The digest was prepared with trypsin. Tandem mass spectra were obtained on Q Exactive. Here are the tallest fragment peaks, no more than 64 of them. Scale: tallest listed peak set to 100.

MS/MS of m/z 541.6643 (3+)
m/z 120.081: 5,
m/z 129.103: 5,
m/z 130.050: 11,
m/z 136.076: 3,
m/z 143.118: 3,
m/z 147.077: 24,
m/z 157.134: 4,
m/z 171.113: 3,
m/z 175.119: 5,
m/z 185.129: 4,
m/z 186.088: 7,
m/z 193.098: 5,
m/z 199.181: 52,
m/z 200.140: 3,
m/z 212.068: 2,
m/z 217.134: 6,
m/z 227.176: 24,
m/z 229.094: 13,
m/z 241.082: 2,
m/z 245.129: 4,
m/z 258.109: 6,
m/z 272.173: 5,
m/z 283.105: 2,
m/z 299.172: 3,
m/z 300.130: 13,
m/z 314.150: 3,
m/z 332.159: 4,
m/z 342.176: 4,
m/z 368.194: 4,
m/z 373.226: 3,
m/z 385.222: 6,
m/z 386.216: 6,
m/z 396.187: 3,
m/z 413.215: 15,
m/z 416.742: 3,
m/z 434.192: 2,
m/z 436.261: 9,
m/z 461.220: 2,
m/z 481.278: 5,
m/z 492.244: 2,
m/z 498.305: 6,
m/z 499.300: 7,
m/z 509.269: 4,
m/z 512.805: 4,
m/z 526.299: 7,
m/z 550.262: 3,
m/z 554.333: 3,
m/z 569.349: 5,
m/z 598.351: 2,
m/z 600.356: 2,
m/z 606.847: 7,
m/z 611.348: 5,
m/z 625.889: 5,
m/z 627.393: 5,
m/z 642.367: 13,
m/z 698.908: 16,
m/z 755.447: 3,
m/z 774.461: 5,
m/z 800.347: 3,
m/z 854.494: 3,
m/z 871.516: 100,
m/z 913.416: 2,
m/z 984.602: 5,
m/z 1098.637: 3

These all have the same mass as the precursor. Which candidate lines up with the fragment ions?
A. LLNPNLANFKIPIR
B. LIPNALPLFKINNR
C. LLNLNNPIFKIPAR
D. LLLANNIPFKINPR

Candidate D. Matching b and y ions: 4 for A, 4 for B, 4 for C and 15 for D.

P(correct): 99%
Fragment ions:
* 175.119 = y1
* 272.173 = y2
* 386.216 = y3
* 499.300 = y4
* 627.393 = y5
* 774.461 = y6
* 871.516 = y7
* 436.261 = y7^2
* 984.602 = y8
* 1098.637 = y9
* 606.847 = y10^2
* 642.367 = y11^2
* 698.908 = y12^2
* 755.447 = y13^2
* 227.176 = b2
* 854.494 = y7-17
* 554.333 = b10-17^2
* 199.181 = a2
* 157.134 = internal-LA-28
* 185.129 = internal-LA
* 186.088 = internal-AN
* 217.134 = internal-PF-28
* 229.094 = internal-NN
* 245.129 = internal-PF
* 299.172 = internal-LAN
* 300.130 = internal-ANN
* 342.176 = internal-NNI
* 373.226 = internal-PFK
* 413.215 = internal-LANN
* 120.081 = F immonium